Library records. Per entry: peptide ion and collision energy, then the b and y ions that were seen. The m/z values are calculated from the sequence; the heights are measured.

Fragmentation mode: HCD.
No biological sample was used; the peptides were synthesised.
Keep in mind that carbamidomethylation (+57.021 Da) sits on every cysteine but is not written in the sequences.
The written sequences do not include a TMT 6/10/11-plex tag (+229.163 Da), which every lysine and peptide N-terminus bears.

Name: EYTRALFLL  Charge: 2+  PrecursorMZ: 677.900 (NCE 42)
(132.10, 16) <y1> / (245.19, 43) <y2> / (359.21, 77) <b1> / (390.22, 100) <b4(2+)>
(392.25, 2) <y3> / (425.73, 36) <b5(2+)> / (482.28, 48) <b6(2+)> / (522.28, 59) <b2>
(555.81, 67) <b7(2+)> / (612.35, 18) <b8(2+)> / (623.32, 36) <b3> / (732.48, 11) <y6>
(779.42, 8) <b4> / (850.46, 3) <b5> / (963.55, 8) <b6> / (996.59, 34) <y8>
(1110.61, 8) <b7>

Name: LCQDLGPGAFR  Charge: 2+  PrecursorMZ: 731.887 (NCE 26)
(175.12, 12) <y1> / (343.25, 25) <b1> / (547.30, 12) <y5> / (604.32, 12) <y6>
(717.40, 100) <y7> / (746.37, 100) <b4> / (859.45, 12) <b5> / (916.48, 25) <b6>
(1120.52, 25) <y10>

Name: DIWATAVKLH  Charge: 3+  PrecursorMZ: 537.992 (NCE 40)
(156.08, 100) <y1> / (269.16, 13) <y2> / (345.20, 28) <b1> / (398.77, 3) <y5(2+)>
(458.28, 31) <b2> / (626.42, 13) <y3> / (644.36, 28) <b3> / (672.41, 38) <b8(2+)>
(715.40, 22) <b4> / (725.49, 6) <y4> / (728.95, 6) <b9(2+)> / (816.45, 8) <b5>
(887.48, 10) <b6>

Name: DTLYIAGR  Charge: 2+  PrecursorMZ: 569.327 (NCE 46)
(175.12, 83) <y1> / (232.14, 15) <y2> / (303.18, 18) <y3> / (345.20, 35) <b1>
(416.26, 12) <y4> / (446.24, 65) <b2> / (559.33, 100) <b3> / (579.32, 9) <y5>
(692.41, 6) <y6> / (722.39, 56) <b4> / (793.46, 31) <y7> / (835.48, 5) <b5>

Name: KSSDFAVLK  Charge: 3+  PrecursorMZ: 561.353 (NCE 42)
(294.22, 3) <b1(2+)> / (337.73, 2) <b2(2+)> / (376.28, 35) <y1> / (381.25, 3) <b3(2+)>
(438.76, 100) <b4(2+)> / (489.36, 34) <y2> / (512.30, 25) <b5(2+)> / (547.82, 45) <b6(2+)>
(548.32, 16) <y8(2+)> / (587.43, 3) <b1> / (588.43, 16) <y3> / (597.35, 13) <b7(2+)>
(653.89, 2) <b8(2+)> / (659.47, 9) <y4> / (806.53, 11) <y5> / (876.52, 10) <b4>
(921.56, 1) <y6> / (1008.59, 2) <y7> / (1023.59, 4) <b5> / (1094.62, 8) <b6>
(1095.62, 6) <y8> / (1193.69, 4) <b7>

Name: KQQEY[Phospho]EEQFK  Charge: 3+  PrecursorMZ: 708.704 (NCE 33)
(294.22, 29) <b1(2+)> / (326.21, 2) <y3(2+)> / (358.25, 52) <b2(2+)> / (376.28, 81) <y1>
(422.28, 67) <b3(2+)> / (486.80, 100) <b4(2+)> / (523.34, 70) <y2> / (587.43, 15) <b1>
(608.31, 53) <b5(2+)> / (651.40, 51) <y3> / (672.83, 83) <b6(2+)> / (715.49, 7) <b2>
(737.35, 83) <b7(2+)> / (780.45, 37) <y4> / (801.38, 70) <b8(2+)> / (843.55, 4) <b3>
(874.92, 17) <b9(2+)> / (909.49, 20) <y5> / (1152.52, 13) <y6> / (1281.56, 6) <y7>

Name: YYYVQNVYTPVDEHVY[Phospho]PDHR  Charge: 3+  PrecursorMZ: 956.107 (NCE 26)
(175.12, 14) <y1> / (312.18, 100) <y2> / (524.26, 15) <y4> / (722.31, 41) <y11(2+)>
(767.29, 16) <y5> / (772.83, 11) <y12(2+)> / (818.43, 20) <b4> / (946.49, 16) <b5>
(1000.98, 13) <b14(2+)> / (1050.52, 16) <b15(2+)> / (1060.53, 15) <b6> / (1159.60, 11) <b7>
(1172.03, 12) <b16(2+)> / (1278.07, 55) <b18(2+)> / (1322.66, 14) <b8> / (1346.60, 11) <b19(2+)>
(1423.71, 16) <b9> / (1443.61, 19) <y11>

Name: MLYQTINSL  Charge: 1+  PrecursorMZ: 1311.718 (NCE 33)
(333.18, 2) <y3> / (361.21, 66) <b1> / (474.29, 97) <b2> / (637.36, 87) <b3>
(765.42, 98) <b4> / (866.46, 100) <b5> / (979.55, 38) <b6> / (1093.59, 34) <b7>
(1180.62, 13) <b8>

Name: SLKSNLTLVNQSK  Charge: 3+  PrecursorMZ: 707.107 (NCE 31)
(376.28, 33) <y1> / (463.31, 33) <y2> / (494.81, 17) <b5(2+)> / (551.36, 33) <b6(2+)>
(591.37, 33) <y3> / (601.88, 83) <b7(2+)> / (658.42, 100) <b8(2+)> / (705.41, 83) <y4>
(707.96, 67) <b9(2+)> / (764.98, 33) <b10(2+)> / (804.48, 50) <y5> / (829.01, 17) <b11(2+)>
(917.56, 17) <y6> / (1018.61, 17) <y7>

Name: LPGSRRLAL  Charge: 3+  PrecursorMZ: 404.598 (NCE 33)
(132.10, 56) <y1> / (203.14, 21) <y2> / (314.72, 2) <y5(2+)> / (343.25, 100) <b1>
(358.23, 4) <y6(2+)> / (370.73, 14) <b5(2+)> / (386.74, 2) <y7(2+)> / (435.27, 78) <y8(2+)>
(448.79, 11) <b6(2+)> / (497.33, 57) <b3> / (505.33, 1) <b7(2+)> / (540.85, 4) <b8(2+)>
(584.36, 4) <b4> / (740.46, 1) <b5> / (869.53, 4) <y8>

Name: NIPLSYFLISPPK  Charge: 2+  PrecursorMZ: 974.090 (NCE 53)
(344.21, 100) <b1> / (376.28, 21) <y1> / (457.30, 24) <b2> / (473.33, 17) <y2>
(554.35, 2) <b3> / (570.38, 5) <y3> / (657.41, 1) <y4> / (667.43, 3) <b4>
(754.47, 4) <b5> / (917.53, 1) <b6>